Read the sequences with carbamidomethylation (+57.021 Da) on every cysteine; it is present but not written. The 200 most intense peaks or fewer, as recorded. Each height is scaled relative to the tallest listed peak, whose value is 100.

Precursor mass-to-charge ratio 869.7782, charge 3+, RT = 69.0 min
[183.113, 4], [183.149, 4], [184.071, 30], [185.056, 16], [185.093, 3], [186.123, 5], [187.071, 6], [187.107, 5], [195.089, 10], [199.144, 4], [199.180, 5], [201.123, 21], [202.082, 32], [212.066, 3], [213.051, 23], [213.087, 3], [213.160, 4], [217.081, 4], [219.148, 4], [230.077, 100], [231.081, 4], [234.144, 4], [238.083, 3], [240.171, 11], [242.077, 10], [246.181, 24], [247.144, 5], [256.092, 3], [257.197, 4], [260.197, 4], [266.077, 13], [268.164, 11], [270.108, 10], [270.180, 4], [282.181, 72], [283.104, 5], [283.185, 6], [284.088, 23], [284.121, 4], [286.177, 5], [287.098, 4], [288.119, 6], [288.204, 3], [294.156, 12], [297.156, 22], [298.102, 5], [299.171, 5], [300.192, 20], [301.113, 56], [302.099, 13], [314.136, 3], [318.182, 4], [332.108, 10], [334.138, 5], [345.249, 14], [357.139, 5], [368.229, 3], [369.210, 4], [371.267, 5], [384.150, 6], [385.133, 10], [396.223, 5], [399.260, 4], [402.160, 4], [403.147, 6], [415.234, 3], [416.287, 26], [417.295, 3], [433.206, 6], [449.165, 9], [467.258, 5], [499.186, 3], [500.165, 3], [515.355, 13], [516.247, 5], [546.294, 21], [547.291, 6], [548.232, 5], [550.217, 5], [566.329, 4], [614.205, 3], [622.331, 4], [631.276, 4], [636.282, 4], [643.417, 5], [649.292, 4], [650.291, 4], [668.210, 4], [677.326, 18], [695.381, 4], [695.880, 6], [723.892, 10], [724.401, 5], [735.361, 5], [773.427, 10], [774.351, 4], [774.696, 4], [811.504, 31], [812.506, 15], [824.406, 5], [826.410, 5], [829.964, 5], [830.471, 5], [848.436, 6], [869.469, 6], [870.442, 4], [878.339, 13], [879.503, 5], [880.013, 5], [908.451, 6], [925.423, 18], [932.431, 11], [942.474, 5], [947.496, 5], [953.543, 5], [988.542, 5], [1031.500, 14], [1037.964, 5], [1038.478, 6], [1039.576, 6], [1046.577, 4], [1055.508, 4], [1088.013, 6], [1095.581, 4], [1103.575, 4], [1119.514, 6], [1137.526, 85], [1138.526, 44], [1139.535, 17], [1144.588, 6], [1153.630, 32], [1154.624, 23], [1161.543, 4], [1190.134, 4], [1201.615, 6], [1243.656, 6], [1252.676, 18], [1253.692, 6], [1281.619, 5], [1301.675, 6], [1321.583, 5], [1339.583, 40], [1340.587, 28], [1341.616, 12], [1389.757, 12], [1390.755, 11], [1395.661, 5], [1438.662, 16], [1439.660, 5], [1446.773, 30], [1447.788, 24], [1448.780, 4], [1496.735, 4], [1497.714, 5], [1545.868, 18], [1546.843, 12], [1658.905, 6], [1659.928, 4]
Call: NDATDDAFVIVGHVNNNPAQVAVVK - 99%
Mods: none
Molecular formula: C113H179N33O38
Precursor error: +1.5 ppm
Bond coverage: 17 of 24
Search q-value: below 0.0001
From protein: Coactosin-like protein (DPMN_149713, A0A9D4J1C8)
Residues: 22-46
Protein's organism: Dreissena polymorpha
Fragment annotation: b2 (230.077), b3 (301.113), y11 (1153.630), a2 (202.082), y8 (811.504), y14 (1446.773), y4 (416.287), y2 (246.181), y14 13C (1447.788), b3-17 (284.088), b2-17 (213.051), y11 13C (1154.624), int PAQ (297.156), y15 (1545.868), y8 13C (812.506), y3 (345.249), int DDA (302.099), y5 (515.355), int VGH (294.156), y13 (1389.757), y13 13C (1390.755), y14(2+) (723.892), b4-17 (385.133), y15(2+) (773.427), int DAT-18 (270.108), int GH (195.089), int TDD (332.108), int DDAF (449.165), int DAT (288.119), int DAFV (433.206), b21-17(2+) (1088.013), int DATD (403.147), y10 (1039.576), y16 (1658.905), y13(2+) 13C (695.880), int DA (187.071), b4-18 (384.150), b3-18 (283.104), int PAQV (396.223), y19(2+) (988.542), y6 (643.417), y17(2+) (879.503), y16(2+) (829.964), y16(2+) 13C (830.471), int PAQVA (467.258), int AQV (299.171), b20-18(2+) (1037.964), int DAF (334.138), int FV (247.144), y21(2+) (1103.575), b11 (1161.543), y14 13C2 (1448.780), int FV-28 (219.148), int AFV (318.182), y13(2+) (695.381), int VI (213.160), int PAQVAV (566.329), int TD (217.081), int VV (199.144), b4 (402.160), b2 13C (231.081), int IVG (270.180), y4-17 (399.260), b6-18 (614.205), b5-17 (500.165), b2-18 (212.066), b5-18 (499.186)
Looks chimeric with: LSVVSDPDTFMGNDIK (2+), giving b2 (201.123), y2 (260.197), b3 (300.192), y6 (677.326), y10 (1137.526), y12 (1339.583)

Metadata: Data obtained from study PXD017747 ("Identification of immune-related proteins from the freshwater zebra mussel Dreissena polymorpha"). Sample origin: Dreissena polymorpha. The protease here was trypsin. Instrument | Q Exactive HF.